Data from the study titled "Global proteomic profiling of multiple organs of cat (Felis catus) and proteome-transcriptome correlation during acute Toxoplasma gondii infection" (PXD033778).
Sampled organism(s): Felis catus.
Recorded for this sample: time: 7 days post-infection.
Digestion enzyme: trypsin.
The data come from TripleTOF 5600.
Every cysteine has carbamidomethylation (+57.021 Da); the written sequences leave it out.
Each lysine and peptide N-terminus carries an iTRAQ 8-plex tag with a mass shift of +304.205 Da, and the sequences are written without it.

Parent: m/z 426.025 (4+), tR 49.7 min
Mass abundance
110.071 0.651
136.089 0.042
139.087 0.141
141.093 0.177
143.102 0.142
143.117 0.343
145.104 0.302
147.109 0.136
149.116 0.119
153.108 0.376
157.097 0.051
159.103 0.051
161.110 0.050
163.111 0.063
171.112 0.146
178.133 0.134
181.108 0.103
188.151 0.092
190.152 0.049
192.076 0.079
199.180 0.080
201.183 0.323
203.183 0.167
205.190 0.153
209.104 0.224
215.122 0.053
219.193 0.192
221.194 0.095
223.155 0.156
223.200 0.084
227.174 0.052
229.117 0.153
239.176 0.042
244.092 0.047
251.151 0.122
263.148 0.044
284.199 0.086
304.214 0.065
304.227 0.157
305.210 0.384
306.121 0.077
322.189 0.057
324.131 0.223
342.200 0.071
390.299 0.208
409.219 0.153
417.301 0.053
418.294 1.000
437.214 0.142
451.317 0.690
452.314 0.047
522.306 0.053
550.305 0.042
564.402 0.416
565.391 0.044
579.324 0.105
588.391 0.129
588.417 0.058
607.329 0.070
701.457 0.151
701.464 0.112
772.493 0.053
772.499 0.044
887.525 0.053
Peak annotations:
ion	m/z
y1 +K	451.317
y2 +L	564.402
y3 +H	701.464
y4 +A	772.499
y5 +D	887.525
b1 +I	418.294
a1	390.299
internal-LGL	284.199
internal-AHL	322.189
internal-DAH	324.131
internal-LLD	342.200
internal-LDAH	437.214
imm. H	110.071
intact tag	305.210
Best candidate: ILGLLDAHLK
Estimated confidence: 99%
Alternative assignments: -
Modifications: only the fixed ones | Elemental formula: C65[13C]14H137N19[15N]2O19 | Calculated monoisotopic mass: 1700.0810 Da | Observed mass: 1700.071 Da